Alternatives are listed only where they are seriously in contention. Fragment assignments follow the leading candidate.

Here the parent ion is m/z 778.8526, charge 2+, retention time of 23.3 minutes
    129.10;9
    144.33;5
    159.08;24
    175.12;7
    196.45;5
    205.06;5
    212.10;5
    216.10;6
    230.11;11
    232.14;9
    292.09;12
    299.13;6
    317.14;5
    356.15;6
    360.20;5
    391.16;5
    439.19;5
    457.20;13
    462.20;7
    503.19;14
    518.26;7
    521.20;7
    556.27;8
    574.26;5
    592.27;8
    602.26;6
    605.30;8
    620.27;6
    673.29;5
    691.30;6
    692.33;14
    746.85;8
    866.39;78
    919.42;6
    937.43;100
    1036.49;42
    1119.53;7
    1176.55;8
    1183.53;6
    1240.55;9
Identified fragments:
| m/z | ion |
|---|---|
| 159.08 | b2 |
| 175.12 | y1 |
| 205.06 | int. GM[Oxidation] |
| 212.10 | b3-H2O |
| 216.10 | int. GAS |
| 230.11 | b3 |
| 232.14 | y2 |
| 292.09 | int. SGM[Oxidation] |
| 299.13 | b4-H2O |
| 317.14 | b4 |
| 356.15 | b5-H2O |
| 360.20 | y3 |
| 391.16 | int. SGM[Oxidation]V |
| 457.20 | b6-CH4SO |
| 503.19 | b6-H2O |
| 518.26 | y5 |
| 521.20 | b6 |
| 556.27 | b7-CH4SO |
| 592.27 | y12^2 |
| 602.26 | b7-H2O |
| 605.30 | y6 |
| 620.27 | b7 |
| 673.29 | b8-H2O |
| 691.30 | b8 |
| 692.33 | y7 |
| 746.85 | precursor-CH4SO^2 |
| 866.39 | y9 |
| 919.42 | y10-H2O |
| 937.43 | y10 |
| 1036.49 | y11 |
| 1119.53 | y12-CH4SO |
| 1176.55 | y13-CH4SO |
| 1183.53 | y12 |
| 1240.55 | y13 |
Candidates, best first:
1) TGASGM[Oxidation]VASSSSSAQGR | confident
PTMs: oxidation on M6
Precursor mass error: +0.6 ppm
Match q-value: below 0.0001
Order not shown by the fragments: T1-G2, S13-A14

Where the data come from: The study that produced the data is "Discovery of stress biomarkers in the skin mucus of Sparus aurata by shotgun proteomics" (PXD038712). The sample analysed here came from Sparus aurata. Sample conditions: material: skin mucus; treatment: hypoxia. Proteins were cut into peptides with trypsin. Analysis was carried out on Q Exactive.